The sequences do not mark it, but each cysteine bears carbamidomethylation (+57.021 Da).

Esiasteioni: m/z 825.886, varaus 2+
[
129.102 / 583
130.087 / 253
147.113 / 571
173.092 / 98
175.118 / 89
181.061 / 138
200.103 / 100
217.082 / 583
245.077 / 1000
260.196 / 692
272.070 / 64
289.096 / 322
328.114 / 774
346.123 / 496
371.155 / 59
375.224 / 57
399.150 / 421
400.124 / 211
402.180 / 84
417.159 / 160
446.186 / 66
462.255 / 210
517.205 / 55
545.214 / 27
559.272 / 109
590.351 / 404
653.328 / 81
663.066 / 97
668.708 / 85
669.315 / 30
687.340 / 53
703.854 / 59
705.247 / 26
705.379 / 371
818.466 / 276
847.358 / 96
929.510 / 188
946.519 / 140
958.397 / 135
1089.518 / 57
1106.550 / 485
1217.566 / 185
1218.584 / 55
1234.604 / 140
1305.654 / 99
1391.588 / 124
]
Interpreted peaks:
  147.113 y(1) +K
  260.196 y(2) +L
  375.224 y(3) +D
  462.255 y(4) +S
  590.351 y(5) +K
  705.379 y(6) +D
  818.466 y(7) +L
  946.519 y(8) +Q
  1106.550 y(9) +C
  1234.604 y(10) +Q
  1305.654 y(11) +A
  653.328 y(11)^2
  703.854 y(12)^2 +T
  245.077 b(2) +DE
  346.123 b(3) +T
  417.159 b(4) +A
  545.214 b(5) +Q
  705.247 b(6) +C
  1391.588 b(12)
  129.102 y(1)-18
  130.087 y(1)-17
  1089.518 y(9)-17
  1217.566 y(10)-17
  328.114 b(3)-18
  399.150 b(4)-18
  217.082 a(2)
  173.092 int. TA
  200.103 int. AQ
  289.096 int. QC
  402.180 int. CQL
  446.186 int. DKSD
  517.205 int. CQLD
Match: DETAQCQLDKSDLK
Reliability: high
Other candidates: none in contention
PTMs: only the fixed ones
Elemental formula: C66H111N19O28S
Monoisotopic mass: 1649.7567 Da
Intensity explained: 86%
Cleavages seen: 12 of 13
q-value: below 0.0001
Measured neutral mass: 1649.757 Da
Residues the ladder does not order: D1-E2

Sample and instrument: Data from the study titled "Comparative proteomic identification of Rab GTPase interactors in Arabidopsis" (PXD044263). Organism(s): Arabidopsis thaliana. Liquid-grown seedling roots treated with NAA; DTSSP crosslinking, microsome solubilisation in CHAPS, anti-GFP magnetic bead co-IP; short SDS-PAGE, in-gel trypsin digestion; C18 nanoLC 60 min gradient, Q Exactive HF, top-12 HCD. Conditions of this sample: strain: Col-0; material: roots; treatment: naphthyl acetic acid; dose: 5 µM; time: 3 days after treatment (17 days growth); medium: 0.3x Murashige and Skoog, 1% sucrose, liquid; extract: anti-GFP co-immunoprecipitation of crosslinked microsomes. Protease used: trypsin.